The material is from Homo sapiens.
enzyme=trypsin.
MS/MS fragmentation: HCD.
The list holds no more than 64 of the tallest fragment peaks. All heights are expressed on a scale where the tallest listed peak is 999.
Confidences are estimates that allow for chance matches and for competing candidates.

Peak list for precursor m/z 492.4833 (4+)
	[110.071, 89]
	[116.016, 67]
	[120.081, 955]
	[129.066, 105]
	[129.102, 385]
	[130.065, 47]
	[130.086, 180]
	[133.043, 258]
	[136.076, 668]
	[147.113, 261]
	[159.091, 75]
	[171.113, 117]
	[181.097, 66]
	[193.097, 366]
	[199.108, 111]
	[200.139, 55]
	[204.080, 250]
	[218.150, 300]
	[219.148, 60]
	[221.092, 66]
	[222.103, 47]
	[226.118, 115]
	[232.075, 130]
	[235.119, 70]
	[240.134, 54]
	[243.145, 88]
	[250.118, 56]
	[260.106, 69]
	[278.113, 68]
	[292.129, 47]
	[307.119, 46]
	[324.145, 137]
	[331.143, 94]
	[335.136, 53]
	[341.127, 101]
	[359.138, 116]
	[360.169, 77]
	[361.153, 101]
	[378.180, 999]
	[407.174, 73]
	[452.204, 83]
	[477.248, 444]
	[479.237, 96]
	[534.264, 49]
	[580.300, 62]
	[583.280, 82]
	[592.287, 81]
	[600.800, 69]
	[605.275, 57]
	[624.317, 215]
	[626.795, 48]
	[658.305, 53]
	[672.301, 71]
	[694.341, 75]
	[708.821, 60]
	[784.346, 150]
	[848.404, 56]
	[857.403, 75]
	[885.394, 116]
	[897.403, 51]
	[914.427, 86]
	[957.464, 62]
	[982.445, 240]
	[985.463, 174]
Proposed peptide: AGYNKQWHPTC[+57.0215]FVC[+57.0215]AK (0.99)
Modified residues: carbamidomethylation on C11 and carbamidomethylation on C14
Molecular formula: C88H127N25O23S2
Theoretical neutral mass: 1965.8978 Da
Precursor error: +3.2 ppm
Share of listed intensity explained: 89%
Bond coverage: 12 of 15
Species: Homo sapiens
Assigned peaks: 110.071 immonium H, 120.081 immonium F, 129.066 b2, 129.102 y1-H2O, 130.086 y1-NH3, 133.043 immonium C(cam), 136.076 immonium Y, 147.113 y1, 159.091 immonium W, 171.113 internal PT-CO, 181.097 internal PT-H2O, 193.097 internal GY-CO, 199.108 internal PT, 200.139 y2-H2O, 204.080 internal C[+57.0215]A-CO, 218.150 y2, 221.092 internal GY, 232.075 internal C[+57.0215]A, 235.119 internal HP, 243.145 internal NK, 250.118 internal YN-CO, 260.106 internal VC[+57.0215], 278.113 internal YN, 292.129 b3, 324.145 internal WH, 331.143 internal VC[+57.0215]A, 335.136 internal GYN, 341.127 internal PTC[+57.0215]-H2O, 359.138 internal PTC[+57.0215], 360.169 y3-H2O, 361.153 y3-NH3, 378.180 y3, 407.174 internal C[+57.0215]FV, 452.204 internal QWH, 477.248 y4, 534.264 b5, 580.300 internal KQWH, 583.280 b10-H2O++, 592.287 b10++, 605.275 internal PTC[+57.0215]FV, 624.317 y5, 672.301 b11++, 784.346 y6, 848.404 b7, 885.394 y7, 957.464 a8, 982.445 y8, 985.463 b8